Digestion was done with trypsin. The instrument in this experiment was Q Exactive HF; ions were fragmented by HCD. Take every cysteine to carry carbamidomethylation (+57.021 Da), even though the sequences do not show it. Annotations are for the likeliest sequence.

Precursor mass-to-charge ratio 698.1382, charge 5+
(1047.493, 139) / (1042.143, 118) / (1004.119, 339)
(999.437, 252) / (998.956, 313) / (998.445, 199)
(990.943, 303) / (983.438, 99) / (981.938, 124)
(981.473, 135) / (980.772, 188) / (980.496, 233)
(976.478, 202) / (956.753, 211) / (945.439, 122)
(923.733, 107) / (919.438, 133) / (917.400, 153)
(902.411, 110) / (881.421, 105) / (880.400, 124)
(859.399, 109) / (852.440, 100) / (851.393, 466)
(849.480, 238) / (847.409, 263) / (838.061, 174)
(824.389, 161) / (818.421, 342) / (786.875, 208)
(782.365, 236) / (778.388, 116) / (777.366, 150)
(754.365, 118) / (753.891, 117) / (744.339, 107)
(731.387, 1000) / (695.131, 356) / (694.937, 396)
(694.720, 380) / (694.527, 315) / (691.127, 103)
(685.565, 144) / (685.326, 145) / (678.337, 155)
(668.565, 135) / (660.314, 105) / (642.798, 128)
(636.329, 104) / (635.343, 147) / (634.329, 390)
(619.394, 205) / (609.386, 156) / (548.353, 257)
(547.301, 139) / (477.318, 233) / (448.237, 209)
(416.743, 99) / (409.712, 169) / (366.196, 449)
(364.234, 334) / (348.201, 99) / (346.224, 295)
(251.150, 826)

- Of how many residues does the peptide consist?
  A total of 30 residues.

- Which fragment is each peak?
  251.150 is b2; 346.224 is b3-18; 348.201 is int PHI; 364.234 is b3; 366.196 is y6^2+; 409.712 is y7^2+; 448.237 is y3; 477.318 is b4; 547.301 is y4; 548.353 is b5; 619.394 is b6; 634.329 is y5; 694.527 is p-18^5+; 694.720 is p-17^5+; 731.387 is y6; 744.339 is y19^3+; 753.891 is b13^2+; 818.421 is y7; 849.480 is b8; 919.438 is b24^3+; 956.753 is y24^3+; 976.478 is y9; 981.938 is y17-18^2+; 990.943 is y17^2+; 1004.119 is y26^3+; 1047.493 is y18^2+

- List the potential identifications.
  1. HLIIAATEM(ox)YPHIPVCMHQDHGTSPSVCLR, 98%

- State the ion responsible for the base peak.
  The peak at m/z 731.387 comes from y6, that is, the last 6 residues (PSVCLR), charge 1+.

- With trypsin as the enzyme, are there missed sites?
  There are none.

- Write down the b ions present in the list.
  b2, b3, b4, b5, b6, b8, b13 and b24.

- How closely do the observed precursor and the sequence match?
  From the calculated m/z, 698.1366, an error of +2.3 ppm follows.